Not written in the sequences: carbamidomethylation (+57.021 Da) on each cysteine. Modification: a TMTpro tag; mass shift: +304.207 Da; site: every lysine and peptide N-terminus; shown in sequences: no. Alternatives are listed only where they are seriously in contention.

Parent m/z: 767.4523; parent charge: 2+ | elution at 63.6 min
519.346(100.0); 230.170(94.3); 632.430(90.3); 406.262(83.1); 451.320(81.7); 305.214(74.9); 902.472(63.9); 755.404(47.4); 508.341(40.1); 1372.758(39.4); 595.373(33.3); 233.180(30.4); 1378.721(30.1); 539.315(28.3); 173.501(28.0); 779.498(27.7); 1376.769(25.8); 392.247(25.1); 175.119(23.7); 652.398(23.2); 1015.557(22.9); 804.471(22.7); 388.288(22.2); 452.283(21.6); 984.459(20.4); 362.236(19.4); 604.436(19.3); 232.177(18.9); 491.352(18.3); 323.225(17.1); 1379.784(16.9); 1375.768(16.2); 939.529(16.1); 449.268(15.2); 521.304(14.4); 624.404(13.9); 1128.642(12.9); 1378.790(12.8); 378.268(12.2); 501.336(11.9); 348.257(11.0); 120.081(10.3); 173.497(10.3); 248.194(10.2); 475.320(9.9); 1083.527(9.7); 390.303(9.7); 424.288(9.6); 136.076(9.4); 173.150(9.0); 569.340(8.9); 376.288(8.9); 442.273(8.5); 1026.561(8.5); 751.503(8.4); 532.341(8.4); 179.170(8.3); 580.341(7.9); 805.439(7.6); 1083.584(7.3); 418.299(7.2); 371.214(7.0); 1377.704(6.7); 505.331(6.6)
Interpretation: TLIFCSGK (firm, 99%)
Calculated mass: 1532.8882 Da
Mass error: +1.2 ppm
Matched intensity: 51%
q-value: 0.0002
Protein match: 2-oxoadipate dehydrogenase complex component E1 (Dhtkd1, Q4KLP0)
Location: 804-811
Species: Rattus norvegicus
Neutral mass: 1532.890 Da
Stretches of unproven order: none
Fragment ions: 120.081 (imm F), 305.214 (whole tag), 378.268 (a1), 406.262 (b1), 451.320 (y1), 491.352 (a2), 501.336 (b2-H2O), 508.341 (y2), 519.346 (b2), 595.373 (y3), 604.436 (a3), 632.430 (b3), 751.503 (a4), 755.404 (y4), 779.498 (b4), 902.472 (y5), 939.529 (b5), 1015.557 (y6), 1026.561 (b6), 1083.584 (b7), 1128.642 (y7)

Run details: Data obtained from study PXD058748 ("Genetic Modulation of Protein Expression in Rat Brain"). Organism of origin: Rattus norvegicus. Sample details: material: whole brain. Digestion of the proteins employed trypsin. How were the spectra acquired? On Orbitrap Fusion, using HCD.